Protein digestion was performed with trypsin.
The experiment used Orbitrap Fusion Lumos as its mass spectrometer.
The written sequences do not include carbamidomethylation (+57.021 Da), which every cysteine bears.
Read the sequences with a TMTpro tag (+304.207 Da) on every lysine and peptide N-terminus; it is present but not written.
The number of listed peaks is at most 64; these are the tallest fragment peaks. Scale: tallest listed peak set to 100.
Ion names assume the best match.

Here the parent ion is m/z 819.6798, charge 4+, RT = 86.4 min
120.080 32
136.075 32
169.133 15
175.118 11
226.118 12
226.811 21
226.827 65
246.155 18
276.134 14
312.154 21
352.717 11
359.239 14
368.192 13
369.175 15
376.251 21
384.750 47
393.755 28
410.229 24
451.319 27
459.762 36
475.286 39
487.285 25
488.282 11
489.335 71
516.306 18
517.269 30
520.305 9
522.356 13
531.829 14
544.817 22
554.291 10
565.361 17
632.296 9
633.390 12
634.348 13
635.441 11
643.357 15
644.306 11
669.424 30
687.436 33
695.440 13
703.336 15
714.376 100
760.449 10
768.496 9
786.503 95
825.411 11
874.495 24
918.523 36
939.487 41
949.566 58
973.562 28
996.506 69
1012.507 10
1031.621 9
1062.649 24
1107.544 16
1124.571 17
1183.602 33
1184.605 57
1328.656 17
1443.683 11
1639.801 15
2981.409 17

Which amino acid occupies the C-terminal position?
Arginine, i.e. R.

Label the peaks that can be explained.
imm F (120.08); imm Y (136.08); y1 (175.12); int QP (226.12); int FQ (276.13); int PVD (312.15); y3 (359.24); int PVDG (369.18); b1 (376.25); y4 (488.28); b2 (489.34); int PVDGFQ (644.31); b4-H2O (669.42); b4 (687.44); y6 (714.38); b5-H2O (768.50); b5 (786.50); y7-NH3 (825.41); y8 (939.49); b6 (949.57); y9 (996.51); b7 (1062.65); y10 (1124.57); y12 (1328.66); y13 (1443.68); y15 (1639.80)

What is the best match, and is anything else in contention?
AIPTVYLFQNGQPVDGFQGPQPEEAIR (prob. 99%)

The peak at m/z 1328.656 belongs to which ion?
The annotation at m/z 1328.656 is y12, which stands for the last 12 residues (GFQGPQPEEAIR), charge 1+.